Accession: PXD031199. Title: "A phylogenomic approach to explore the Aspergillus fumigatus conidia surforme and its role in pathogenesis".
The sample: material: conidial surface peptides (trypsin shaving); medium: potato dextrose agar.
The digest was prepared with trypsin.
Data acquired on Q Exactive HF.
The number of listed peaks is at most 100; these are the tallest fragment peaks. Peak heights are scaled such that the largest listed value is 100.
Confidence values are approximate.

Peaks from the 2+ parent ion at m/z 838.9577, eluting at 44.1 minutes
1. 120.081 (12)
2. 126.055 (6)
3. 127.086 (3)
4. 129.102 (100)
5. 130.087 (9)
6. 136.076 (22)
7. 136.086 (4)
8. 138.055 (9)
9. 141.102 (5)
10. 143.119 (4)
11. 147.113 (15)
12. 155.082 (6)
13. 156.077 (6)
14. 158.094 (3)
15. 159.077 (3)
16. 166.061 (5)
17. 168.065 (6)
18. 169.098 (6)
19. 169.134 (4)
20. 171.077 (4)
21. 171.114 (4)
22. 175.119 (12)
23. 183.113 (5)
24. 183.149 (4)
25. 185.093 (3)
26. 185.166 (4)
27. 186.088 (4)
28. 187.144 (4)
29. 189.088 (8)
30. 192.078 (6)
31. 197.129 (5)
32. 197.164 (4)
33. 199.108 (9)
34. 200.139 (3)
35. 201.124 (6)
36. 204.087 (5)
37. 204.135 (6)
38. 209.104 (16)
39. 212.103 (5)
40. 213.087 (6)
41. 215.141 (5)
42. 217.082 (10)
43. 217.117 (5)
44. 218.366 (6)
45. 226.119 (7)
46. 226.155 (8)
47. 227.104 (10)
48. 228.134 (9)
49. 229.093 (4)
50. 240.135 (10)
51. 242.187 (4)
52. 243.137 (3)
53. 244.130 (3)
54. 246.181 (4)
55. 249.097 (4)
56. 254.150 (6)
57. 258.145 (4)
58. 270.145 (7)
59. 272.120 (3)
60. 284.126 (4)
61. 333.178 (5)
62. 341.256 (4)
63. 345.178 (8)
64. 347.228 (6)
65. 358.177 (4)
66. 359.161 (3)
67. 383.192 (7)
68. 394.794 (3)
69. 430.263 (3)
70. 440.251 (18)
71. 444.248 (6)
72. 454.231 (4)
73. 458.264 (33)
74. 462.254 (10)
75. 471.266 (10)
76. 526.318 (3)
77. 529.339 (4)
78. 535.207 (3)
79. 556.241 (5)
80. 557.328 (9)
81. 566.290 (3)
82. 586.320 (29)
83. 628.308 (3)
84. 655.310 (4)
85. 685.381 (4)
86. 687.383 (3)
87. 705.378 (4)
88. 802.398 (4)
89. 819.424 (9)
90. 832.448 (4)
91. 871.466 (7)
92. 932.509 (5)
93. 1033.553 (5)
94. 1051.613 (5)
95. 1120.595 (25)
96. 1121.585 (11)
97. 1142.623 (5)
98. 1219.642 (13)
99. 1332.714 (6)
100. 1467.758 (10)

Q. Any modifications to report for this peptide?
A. No modification to report.

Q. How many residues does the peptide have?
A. It has 16 residues.

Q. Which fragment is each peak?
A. {"y1+": 147.113, "y2+": 246.181, "y3+": 347.228, "y4+": 462.254, "y7+": 705.378, "y8+": 819.424, "y9+": 932.509, "y10+": 1033.553, "y11+": 1120.595, "y12+": 1219.642, "b2+": 217.082, "b3+": 345.178, "b4+": 458.264, "b5+": 557.328, "y1-H2O+": 129.102, "y1-NH3+": 130.087, "y4-H2O+": 444.248, "y8-NH3+": 802.398, "b4-H2O+": 440.251, "a2+": 189.088, "a4+": 430.263, "internal SGV-H2O": 226.119, "internal SGV": 244.130, "internal KLV": 341.256}

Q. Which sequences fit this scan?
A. SEKLVSTINSGVDTVK
Est. probability: 99%